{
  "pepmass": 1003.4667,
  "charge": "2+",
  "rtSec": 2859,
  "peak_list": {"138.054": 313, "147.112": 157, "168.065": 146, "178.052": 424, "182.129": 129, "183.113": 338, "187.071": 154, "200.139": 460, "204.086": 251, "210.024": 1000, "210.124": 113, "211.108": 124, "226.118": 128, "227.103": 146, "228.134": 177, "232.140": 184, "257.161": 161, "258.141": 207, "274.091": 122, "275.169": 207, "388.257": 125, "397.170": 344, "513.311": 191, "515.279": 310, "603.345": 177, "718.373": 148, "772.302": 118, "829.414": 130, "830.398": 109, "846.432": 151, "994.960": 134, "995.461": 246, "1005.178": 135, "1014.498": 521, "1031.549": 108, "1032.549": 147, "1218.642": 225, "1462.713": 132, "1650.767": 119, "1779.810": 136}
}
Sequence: QVEGMEDWK[+57.0215]QDSQLQK (90%)
Mods: carbamidomethylation on K9
Chemical formula: C84H132N24O31S
Calculated mass: 2004.9211 Da
Mass error: -1.1 ppm
Share of listed intensity explained: 37%
Bonds covered: 8 of 15
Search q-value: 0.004
Protein: Zinc-alpha-2-glycoprotein (AZGP1, P25311)
Location: 76-91
Interpreted peaks: a2 (200.139) | b4-NH3 (397.170) | parent-NH3²⁺ 13C (995.461) | y2-NH3 (258.141) | y2 (275.169) | y5 (603.345) | b2 (228.134) | y2-H2O (257.161) | y1 (147.112) | y7 (846.432) | y6 (718.373) | parent-NH3²⁺ (994.960) | y7-NH3 (829.414) | y3 (388.257) | b2-NH3 (211.108) | b2-H2O (210.124) | y8 (1031.549)

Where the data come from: Sample species: Homo sapiens. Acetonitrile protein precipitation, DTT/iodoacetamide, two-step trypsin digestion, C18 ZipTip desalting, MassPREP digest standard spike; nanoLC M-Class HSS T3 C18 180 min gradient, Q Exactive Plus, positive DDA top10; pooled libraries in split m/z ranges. The sample: run type: pooled QC. The digesting enzyme was trypsin. Measured on Q Exactive Plus (HCD).